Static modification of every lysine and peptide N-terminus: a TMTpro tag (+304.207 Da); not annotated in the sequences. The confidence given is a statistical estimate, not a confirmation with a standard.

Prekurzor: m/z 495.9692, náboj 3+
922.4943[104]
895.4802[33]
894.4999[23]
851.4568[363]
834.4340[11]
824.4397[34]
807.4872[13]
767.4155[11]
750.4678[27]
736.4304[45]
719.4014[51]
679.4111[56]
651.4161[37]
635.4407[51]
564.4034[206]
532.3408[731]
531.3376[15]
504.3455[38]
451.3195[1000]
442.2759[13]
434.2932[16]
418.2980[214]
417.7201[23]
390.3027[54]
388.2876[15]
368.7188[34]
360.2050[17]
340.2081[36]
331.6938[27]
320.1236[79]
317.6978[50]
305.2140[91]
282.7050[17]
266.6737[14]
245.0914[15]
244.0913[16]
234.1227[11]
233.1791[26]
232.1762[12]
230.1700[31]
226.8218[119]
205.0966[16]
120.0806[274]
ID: LNFGDAIK
Posterior probability: 60%
Competing matches: INFGDAIK 35%
Leucine and isoleucine cannot be told apart here.
Measured neutral mass: 1484.886 Da
Assigned peaks under the best match: imm F = 120.0806, int. FG = 205.0966, int. GDA = 244.0913, y2 2+ = 282.7050, tag ion = 305.2140, int. FGD = 320.1236, a1 = 390.3027, b1 = 418.2980, y1-NH3 = 434.2932, y1 = 451.3195, a2 = 504.3455, b2 = 532.3408, y2 = 564.4034, y3 = 635.4407, a3 = 651.4161, b3 = 679.4111, b4-NH3 = 719.4014, b4 = 736.4304, y4 = 750.4678, y5 = 807.4872, b5-NH3 = 834.4340, b5 = 851.4568, a6 = 894.4999, b6 = 922.4943

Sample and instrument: Sample: Bdellovibrio bacteriovorus HD100. Experimental condition: strain: HD100 and K-12 MG1655; material: cell pellet; genotype: wild type; medium: Ca/HEPES buffer. Protein digestion was performed with trypsin. The data come from Orbitrap Fusion Lumos.